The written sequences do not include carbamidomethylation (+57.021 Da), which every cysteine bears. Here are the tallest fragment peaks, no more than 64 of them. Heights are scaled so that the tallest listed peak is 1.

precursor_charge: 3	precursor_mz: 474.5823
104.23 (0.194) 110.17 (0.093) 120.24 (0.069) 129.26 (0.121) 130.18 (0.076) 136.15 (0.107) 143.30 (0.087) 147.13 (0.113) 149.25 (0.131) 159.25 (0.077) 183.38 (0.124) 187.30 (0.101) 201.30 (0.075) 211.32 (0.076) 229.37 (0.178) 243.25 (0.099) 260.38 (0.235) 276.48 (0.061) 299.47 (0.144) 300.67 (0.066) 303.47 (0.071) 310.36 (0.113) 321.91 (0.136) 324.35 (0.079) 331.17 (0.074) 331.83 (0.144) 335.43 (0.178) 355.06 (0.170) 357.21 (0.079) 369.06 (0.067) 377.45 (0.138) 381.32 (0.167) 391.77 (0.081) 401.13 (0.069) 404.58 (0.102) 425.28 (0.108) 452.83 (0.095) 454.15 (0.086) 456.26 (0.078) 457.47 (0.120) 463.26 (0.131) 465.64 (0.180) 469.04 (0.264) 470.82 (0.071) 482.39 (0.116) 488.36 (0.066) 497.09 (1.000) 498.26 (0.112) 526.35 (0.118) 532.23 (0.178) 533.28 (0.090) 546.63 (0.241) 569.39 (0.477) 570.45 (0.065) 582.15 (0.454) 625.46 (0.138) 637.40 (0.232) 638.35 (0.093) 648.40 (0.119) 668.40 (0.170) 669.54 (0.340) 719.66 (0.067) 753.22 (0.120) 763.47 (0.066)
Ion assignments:
104.23 Imm-M
110.17 Imm-H
243.25 b2-NH3
260.38 b2
303.47 a3
331.17 b3
335.43 y6²⁺
377.45 b7²⁺
391.77 y7²⁺
469.04 precursor-H2O³⁺
497.09 y9²⁺
532.23 y5
546.63 y10²⁺
582.15 y11²⁺
669.54 y6
Proposed sequence: MQAVPLLHGEGNR
Probability: 90%
Mods: none
Precursor mass error: +0.4 ppm
Intensity explained: 39%
Backbone bonds with an ion: 6 of 12
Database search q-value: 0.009
Source protein: Aryl-hydrocarbon-interacting protein-like 1 (Aipl1, Q924K1)
Protein positions: 175-187
Precursor neutral mass: 1420.725 Da
Order taken from the database: M1-Q2, P5-L6, G9-R13

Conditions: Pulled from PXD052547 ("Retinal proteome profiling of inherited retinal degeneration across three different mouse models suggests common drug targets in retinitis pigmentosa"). Sampled organism(s): Mus musculus. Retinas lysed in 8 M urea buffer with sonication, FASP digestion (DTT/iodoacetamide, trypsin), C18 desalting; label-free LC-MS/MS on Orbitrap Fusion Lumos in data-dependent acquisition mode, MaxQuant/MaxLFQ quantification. Experimental condition: material: retina; genotype: RhoP23H/WT heterozygous; health: retinitis pigmentosa model (autosomal dominant). Digestion protease: trypsin. Acquisition details: instrument Orbitrap Fusion Lumos, fragmentation HCD. Expect fragment mass errors of up to 0.5 m/z.